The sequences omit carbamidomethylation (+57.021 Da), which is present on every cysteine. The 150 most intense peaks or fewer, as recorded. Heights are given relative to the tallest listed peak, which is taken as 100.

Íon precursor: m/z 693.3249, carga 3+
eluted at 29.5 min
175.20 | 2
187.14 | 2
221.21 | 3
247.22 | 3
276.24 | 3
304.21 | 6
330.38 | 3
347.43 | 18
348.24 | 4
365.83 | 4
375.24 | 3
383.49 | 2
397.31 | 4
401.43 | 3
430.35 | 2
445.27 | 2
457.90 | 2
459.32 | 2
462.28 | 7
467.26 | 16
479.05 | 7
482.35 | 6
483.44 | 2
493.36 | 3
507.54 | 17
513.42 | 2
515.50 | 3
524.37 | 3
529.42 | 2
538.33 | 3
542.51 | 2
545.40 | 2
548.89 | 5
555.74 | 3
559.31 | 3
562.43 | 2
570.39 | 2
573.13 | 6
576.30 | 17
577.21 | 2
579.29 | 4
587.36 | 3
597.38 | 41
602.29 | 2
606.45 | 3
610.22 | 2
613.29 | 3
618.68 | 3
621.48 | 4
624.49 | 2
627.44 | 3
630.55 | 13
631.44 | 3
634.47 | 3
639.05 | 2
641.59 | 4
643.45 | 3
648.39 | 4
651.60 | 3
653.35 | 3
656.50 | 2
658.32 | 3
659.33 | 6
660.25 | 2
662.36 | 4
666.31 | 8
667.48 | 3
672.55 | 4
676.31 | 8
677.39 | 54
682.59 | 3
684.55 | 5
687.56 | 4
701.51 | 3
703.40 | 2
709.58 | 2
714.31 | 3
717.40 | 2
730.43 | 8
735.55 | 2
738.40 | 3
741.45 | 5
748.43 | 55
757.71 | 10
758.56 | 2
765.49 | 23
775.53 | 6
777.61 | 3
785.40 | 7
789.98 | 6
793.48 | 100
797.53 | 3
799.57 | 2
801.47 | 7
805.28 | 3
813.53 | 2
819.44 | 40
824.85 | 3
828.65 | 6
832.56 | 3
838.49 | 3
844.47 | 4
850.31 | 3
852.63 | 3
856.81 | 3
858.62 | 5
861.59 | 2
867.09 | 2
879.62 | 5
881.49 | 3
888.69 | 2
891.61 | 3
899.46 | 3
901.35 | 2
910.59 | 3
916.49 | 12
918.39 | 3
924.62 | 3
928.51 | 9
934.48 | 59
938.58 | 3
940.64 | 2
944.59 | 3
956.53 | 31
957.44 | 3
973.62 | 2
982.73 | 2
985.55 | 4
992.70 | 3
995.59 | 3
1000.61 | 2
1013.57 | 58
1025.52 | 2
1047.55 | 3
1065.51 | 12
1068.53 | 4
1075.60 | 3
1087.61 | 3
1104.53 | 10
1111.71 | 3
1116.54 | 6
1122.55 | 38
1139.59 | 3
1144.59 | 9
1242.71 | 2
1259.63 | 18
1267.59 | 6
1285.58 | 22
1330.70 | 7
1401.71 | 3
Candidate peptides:
  RPLDDPVYGMDAATNDATR [99%]
Modifications: none
Molecular formula: C86H136N26O32S
Error: -0.3 ppm
Matched intensity: 64%
Bond coverage: 13 of 18
Fragment assignments:
mz,ion
175.20,y1
276.24,y2
462.28,y4
576.30,y5
677.39,y6
748.43,y7
819.44,y8
934.48,y9
1065.51,y10
1122.55,y11
1285.58,y12
482.35,b4
597.38,b5
793.48,b7
956.53,b8
1013.57,b9
507.54,b9^2
1144.59,b10
1259.63,b11
630.55,b11^2
1330.70,b12
666.31,b12^2
1401.71,b13
659.33,y6-H2O
730.43,y7-H2O
801.47,y8-H2O
916.49,y9-H2O
1104.53,y11-H2O
938.58,b8-H2O
765.49,a7
928.51,a8
483.44,b4 13C
577.21,y5 13C
660.25,y6-H2O 13C
957.44,b8 13C

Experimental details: Sample conditions: run type: fraction series; organism: Candidatus Nanohaloarchaeum antarcticus with Halorubrum lacusprofundi (enrichment co-culture); material: cells (whole cell protein extract); extract: SDS-PAGE gel slice, in-gel trypsin digest; fraction: gel slice 95-175 kDa. Protease for the digest: trypsin. Instrument used: Orbitrap Fusion Lumos. The fragment scans are low resolution (about ±0.5 m/z).